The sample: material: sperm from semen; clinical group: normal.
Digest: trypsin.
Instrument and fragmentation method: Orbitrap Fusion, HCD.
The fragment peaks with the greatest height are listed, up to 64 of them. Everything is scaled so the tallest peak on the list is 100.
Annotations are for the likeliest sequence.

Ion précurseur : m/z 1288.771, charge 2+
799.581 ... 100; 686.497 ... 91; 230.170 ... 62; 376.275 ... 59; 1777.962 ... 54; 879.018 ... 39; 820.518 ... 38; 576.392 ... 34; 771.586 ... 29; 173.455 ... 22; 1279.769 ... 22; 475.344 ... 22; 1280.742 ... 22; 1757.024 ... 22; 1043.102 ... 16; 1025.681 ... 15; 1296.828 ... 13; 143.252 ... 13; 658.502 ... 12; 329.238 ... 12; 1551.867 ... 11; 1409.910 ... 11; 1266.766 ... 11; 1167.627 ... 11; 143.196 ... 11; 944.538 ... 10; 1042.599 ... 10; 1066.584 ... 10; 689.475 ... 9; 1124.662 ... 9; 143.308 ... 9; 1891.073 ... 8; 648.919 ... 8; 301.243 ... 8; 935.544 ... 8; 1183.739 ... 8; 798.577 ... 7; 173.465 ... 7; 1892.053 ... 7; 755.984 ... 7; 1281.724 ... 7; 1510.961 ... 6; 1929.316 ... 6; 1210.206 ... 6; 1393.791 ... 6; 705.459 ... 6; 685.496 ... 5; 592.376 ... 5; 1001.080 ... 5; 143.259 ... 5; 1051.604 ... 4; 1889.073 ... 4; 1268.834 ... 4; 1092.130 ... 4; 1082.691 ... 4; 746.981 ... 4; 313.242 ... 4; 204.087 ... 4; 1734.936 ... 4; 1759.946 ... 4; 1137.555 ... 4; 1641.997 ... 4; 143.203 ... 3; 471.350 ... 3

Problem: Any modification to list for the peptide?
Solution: Yes; a TMT 6/10/11-plex tag on the N-terminus, a TMT 6/10/11-plex tag on K2 and a TMT 6/10/11-plex tag on K17.

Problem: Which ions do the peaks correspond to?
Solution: 376.275 y1; 475.344 y2; 576.392 y3; 689.475 y4; 820.518 y5; 935.544 y6; 1066.584 y7; 1167.627 y8; 1393.791 y10; 1551.867 y12; 1777.962 y14; 1124.662 y16^2+; 329.238 b1; 686.497 b2; 799.581 b3; 1025.681 b5; 1082.691 b6; 1183.739 b7; 1296.828 b8; 648.919 b8^2+; 1409.910 b9; 705.459 b9^2+; 1510.961 b10; 755.984 b10^2+; 1641.997 b11; 1757.024 b12; 879.018 b12^2+; 944.538 b13^2+; 1001.080 b14^2+; 1051.604 b15^2+; 1759.946 y14-H2O; 746.981 b10-H2O^2+; 1042.599 b15-H2O^2+; 1092.130 b16-H2O^2+; 301.243 a1; 658.502 a2; 771.586 a3; 1268.834 a8; 1279.769 prec-H2O^2+; 471.350 int K(tmt)I; 230.170 cleaved tag; 1043.102 b15-H2O^2+ isotope

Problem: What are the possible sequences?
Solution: (tmt)-VK(tmt)IPEGTILTMDMLTVK(tmt)
Conf.: secure

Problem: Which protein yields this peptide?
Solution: N-acetylneuraminate-9-phosphate synthase (NANS, Q9NR45), residues 299 to 315.

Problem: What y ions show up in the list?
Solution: y1, y2, y3, y4, y5, y6, y7, y8, y10, y12, y14 and y16.